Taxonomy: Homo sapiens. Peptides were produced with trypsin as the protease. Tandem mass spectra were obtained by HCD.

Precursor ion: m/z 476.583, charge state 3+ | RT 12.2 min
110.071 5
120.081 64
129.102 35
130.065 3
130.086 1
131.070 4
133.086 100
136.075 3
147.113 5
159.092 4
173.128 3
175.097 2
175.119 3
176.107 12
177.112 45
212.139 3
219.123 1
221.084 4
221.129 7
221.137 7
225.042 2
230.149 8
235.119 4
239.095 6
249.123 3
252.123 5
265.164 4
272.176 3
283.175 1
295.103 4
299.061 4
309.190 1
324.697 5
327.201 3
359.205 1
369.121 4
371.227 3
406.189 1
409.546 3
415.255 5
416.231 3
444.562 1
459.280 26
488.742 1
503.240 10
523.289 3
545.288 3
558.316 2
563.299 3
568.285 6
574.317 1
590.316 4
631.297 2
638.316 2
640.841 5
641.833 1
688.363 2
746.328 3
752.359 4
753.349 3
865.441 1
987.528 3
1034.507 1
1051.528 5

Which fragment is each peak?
{"147.113": "y1 +K", "523.289": "y4 +TM[Oxidation]K", "638.316": "y5 +D", "752.359": "y6 +N", "865.441": "y7 +I", "1051.528": "y8 +W", "590.316": "y9^2 +K", "640.841": "y10^2 +T", "249.123": "b2 +FT", "563.299": "b4 +KW", "129.102": "y1-18", "130.086": "y1-17", "574.317": "y5-64", "688.363": "y6-64", "987.528": "y8-64", "1034.507": "y8-17", "558.316": "y9-64^2", "359.205": "b3-18", "545.288": "b4-18", "221.129": "a2", "416.231": "int(TKW)", "120.081": "F immonium", "159.092": "W immonium"}

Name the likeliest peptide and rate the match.
FTKWINDTM[Oxidation]KK
Estimated probability: 0.99

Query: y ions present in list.
y1, y4, y5, y6, y7, y8, y9 and y10.

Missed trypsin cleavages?
Yes; the enzyme missed 2, after K3 and K10.

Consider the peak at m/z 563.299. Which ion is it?
The ion observed at m/z 563.299 is b4. It represents the first 4 residues (FTKW), charge 1+.

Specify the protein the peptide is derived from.
Kallikrein-7 (KLK7, P49862), residues 241 to 251.